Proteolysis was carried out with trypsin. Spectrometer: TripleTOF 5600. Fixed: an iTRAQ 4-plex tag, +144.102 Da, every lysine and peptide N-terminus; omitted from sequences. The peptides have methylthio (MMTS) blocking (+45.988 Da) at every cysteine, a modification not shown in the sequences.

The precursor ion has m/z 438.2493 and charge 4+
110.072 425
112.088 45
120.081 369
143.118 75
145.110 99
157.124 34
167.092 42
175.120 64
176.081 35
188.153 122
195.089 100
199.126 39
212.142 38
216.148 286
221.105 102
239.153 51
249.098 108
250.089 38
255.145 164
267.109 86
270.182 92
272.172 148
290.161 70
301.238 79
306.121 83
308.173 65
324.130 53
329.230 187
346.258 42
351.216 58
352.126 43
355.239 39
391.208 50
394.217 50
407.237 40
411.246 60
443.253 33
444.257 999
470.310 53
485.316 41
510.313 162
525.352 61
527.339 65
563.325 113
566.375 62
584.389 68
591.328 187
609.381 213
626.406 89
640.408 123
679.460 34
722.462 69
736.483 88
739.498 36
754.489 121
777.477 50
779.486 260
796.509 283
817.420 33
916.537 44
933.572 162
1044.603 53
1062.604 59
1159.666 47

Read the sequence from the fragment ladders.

The 4+ precursor ion, m/z 438.2493, has neutral mass 1748.968 Da.

y-ion series, C-terminus onward, starting at 19.018 (water plus a proton):
y1 175.120: +156.102 = R
y2 272.172: +97.052 = P
y4 527.339: +255.167 = a mass that would fit R + V
y5 626.406: +99.067 = V
y6 739.498: +113.092 = L/I
y7 796.509: +57.011 = G
y8 933.572: +137.063 = H
y9 1062.604: +129.032 = E
y10 1159.666: +97.062 = P
Subtract the last y ion from the whole peptide (MH+): 590.31 = a stretch of undetermined residues

The b ions, taken from the N-terminus, build up from a proton (1.007):
b1 216.148: +215.141 = A with the terminal +144.10
b2 329.230: +113.082 = L/I
b3 444.257: +115.027 = D
b4 591.328: +147.071 = F
b6 817.420: +226.092 = a mass that would fit E + P

Result: ALDFPEHGLV<gap 255.167>PR, incomplete where a mass is shown. Read L as L or I.

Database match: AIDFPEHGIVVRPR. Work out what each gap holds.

Gap 255.167 -> VR (255.170)
Calculated mass 1748.981 Da; observed 1748.968 Da.

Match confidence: 99%
Marked peaks:
175.120,y1+
272.172,y2+
527.339,y4+
626.406,y5+
739.498,y6+
796.509,y7+
933.572,y8+
1062.604,y9+
1159.666,y10+
216.148,b1+
329.230,b2+
444.257,b3+
591.328,b4+
817.420,b6+
255.145,y2-NH3+
411.246,y3-NH3+
510.313,y4-NH3+
609.381,y5-NH3+
722.462,y6-NH3+
779.486,y7-NH3+
916.537,y8-NH3+
1044.603,y9-H2O+
188.153,a1+
301.238,a2+
167.092,int HG-CO
195.089,int HG
249.098,int EH-H2O
267.109,int EH
270.182,int GIV
306.121,int EHG-H2O
308.173,int HGI
324.130,int EHG
407.237,int HGIV
110.072,imm(H)
112.088,imm(R-NH3)
120.081,imm(F)
145.110,intact tag